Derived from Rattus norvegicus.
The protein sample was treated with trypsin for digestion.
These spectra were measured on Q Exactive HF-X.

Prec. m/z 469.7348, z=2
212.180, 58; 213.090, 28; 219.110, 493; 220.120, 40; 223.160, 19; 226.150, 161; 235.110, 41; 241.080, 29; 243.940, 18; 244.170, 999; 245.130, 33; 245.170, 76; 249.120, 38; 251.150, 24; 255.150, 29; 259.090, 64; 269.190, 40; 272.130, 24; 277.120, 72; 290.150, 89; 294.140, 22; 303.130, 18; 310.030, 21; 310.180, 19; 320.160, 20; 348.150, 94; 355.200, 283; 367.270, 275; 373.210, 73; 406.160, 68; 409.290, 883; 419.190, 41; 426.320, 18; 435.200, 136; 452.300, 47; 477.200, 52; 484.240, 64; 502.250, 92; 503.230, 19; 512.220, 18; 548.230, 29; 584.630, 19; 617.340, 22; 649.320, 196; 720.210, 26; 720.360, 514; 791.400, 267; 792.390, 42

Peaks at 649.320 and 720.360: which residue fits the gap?
A difference of 71.040 is observed; it matches alanine (A), residue mass 71.037.

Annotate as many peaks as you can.
244.17  y2
720.36  y6
219.11  b2
355.20  y3-H2O
791.40  y7
649.32  y5
502.25  y4
290.15  b3
373.21  y3
277.12  internal FE
406.16  internal FEE
484.24  y4-H2O
477.20  internal AFEE

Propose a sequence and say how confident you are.
FAAFEEPK
Chance of being right: 99%
Alternative assignments: none

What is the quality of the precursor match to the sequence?
m/z calculated: 469.7345. Resulting error: +0.5 ppm.

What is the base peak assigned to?
m/z 244.170 is y2: the last 2 residues (PK), charge 1+.

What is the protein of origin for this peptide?
Epoxide hydrolase 1 (Ephx1, P07687), residues 432 to 439.

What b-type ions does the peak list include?
b2 and b3.